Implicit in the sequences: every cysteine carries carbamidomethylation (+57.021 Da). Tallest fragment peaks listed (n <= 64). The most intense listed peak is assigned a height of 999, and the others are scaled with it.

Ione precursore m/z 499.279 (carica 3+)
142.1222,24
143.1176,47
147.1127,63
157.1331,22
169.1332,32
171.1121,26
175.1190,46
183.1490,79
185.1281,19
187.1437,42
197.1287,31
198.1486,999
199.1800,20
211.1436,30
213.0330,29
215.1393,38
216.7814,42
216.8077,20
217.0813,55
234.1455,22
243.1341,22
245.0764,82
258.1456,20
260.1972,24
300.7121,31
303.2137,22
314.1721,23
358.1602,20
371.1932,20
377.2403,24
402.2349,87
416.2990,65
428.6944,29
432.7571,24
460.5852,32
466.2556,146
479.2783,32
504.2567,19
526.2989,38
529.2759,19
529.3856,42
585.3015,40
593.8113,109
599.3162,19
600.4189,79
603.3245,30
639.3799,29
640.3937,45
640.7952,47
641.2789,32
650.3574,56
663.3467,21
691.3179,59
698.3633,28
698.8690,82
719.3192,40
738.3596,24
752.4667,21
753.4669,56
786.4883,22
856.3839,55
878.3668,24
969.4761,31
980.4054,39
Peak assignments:
175.12,y1 +R
303.21,y2 +K
416.30,y3 +L
529.39,y4 +I
600.42,y5 +A
300.71,y5(2+)
786.49,y7 +GE
479.28,y9(2+) +GN
593.81,y11(2+) +ND
650.36,y12(2+) +I
466.26,y13(3+) +P
197.13,b2 +VP
585.30,y11-NH3(2+)
169.13,a2
Top hit: VPINDGNGEAILKR
Estimated probability: 99%
Other contenders: none
PTMs: none | Molecular formula: C64H110N20O21 | Theoretical neutral mass: 1494.8154 Da | Explained intensity: 22% | Order not shown by the fragments: N4-D5, G6-N7, G8-E9

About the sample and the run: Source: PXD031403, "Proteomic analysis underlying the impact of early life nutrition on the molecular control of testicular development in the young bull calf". Derived from Bos taurus. Sample conditions: material: testes parenchyma. The protease here was trypsin. Fragmentation was carried out by HCD, with Q Exactive as the instrument.